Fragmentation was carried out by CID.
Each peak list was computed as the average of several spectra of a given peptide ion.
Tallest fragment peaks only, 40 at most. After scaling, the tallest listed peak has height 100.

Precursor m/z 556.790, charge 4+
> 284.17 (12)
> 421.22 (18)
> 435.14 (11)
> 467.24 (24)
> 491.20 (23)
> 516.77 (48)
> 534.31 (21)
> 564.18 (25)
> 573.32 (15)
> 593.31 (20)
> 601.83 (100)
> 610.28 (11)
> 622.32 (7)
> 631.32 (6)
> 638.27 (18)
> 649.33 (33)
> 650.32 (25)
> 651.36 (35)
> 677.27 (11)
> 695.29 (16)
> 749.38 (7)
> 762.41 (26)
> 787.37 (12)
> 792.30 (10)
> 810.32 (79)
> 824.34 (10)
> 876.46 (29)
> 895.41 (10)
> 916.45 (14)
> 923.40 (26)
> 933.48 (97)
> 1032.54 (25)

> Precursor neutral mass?
The calculation (m/z − 1.00728) × 4 returns 2223.131 Da.

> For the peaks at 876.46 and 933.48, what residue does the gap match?
The residue matching the gap of 57.02 is glycine (G), residue mass 57.02.

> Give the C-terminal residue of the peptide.
It is lysine (K).

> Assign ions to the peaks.
284.17 -> y2; 421.22 -> y3; 435.14 -> int(DFGD); 467.24 -> y8 2+; 491.20 -> b4; 516.77 -> y9 2+; 534.31 -> y4; 573.32 -> y10 2+; 593.31 -> y11-NH3 2+; 601.83 -> y11 2+; 610.28 -> a5; 631.32 -> y5-H2O; 638.27 -> b5; 649.33 -> y5; 650.32 -> y5 13C; 651.36 -> y12 2+; 695.29 -> b6; 762.41 -> y6; 792.30 -> b7-H2O; 810.32 -> b7; 876.46 -> y7; 895.41 -> a8; 916.45 -> y8-NH3; 923.40 -> b8; 933.48 -> y8; 1032.54 -> y9

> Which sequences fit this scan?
{"FVEDFGDLVGLVGNLDLHHK": "99%"}

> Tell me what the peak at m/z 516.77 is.
The signal at m/z 516.77 is annotated y9 2+: the last 9 residues (VGNLDLHHK), charge 2+.

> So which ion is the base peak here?
The ion y11 2+ accounts for m/z 601.83: the last 11 residues (GLVGNLDLHHK), charge 2+.